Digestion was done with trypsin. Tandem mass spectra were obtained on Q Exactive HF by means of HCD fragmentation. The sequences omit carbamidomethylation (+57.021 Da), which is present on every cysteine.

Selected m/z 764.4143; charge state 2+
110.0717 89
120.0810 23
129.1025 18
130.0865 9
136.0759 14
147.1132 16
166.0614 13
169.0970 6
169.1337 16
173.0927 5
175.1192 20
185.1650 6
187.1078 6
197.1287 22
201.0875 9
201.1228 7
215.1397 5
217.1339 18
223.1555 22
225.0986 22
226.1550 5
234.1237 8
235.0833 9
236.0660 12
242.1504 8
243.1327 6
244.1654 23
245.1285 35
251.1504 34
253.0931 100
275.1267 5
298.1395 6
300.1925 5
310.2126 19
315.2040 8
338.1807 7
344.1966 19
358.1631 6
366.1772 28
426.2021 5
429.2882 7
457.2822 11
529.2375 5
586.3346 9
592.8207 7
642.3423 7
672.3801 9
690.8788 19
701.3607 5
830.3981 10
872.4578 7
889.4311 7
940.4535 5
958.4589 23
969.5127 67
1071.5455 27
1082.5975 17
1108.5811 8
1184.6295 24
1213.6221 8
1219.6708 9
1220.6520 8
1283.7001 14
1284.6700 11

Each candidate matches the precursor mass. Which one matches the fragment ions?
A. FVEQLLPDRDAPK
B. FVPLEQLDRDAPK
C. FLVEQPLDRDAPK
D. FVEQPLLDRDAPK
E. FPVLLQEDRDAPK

E, FPVLLQEDRDAPK. b and y ions that find a matching peak: 8 for A, 13 for B, 8 for C, 8 for D and 17 for E.

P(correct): 0.99
Assigned peaks:
120.0810 immonium F
129.1025 y1-H2O
130.0865 y1-NH3
147.1132 y1
217.1339 a2
226.1550 y2-H2O
244.1654 y2
245.1285 b2
310.2126 PVL internal
315.2040 y3
344.1966 b3
429.2882 a4
457.2822 b4
529.2375 QEDR internal
586.3346 y5
592.8207 y10(2+)
690.8788 y12(2+)
701.3607 y6
830.3981 y7
940.4535 y8-H2O
958.4589 y8
1071.5455 y9
1184.6295 y10
1213.6221 b10
1283.7001 y11
1284.6700 b11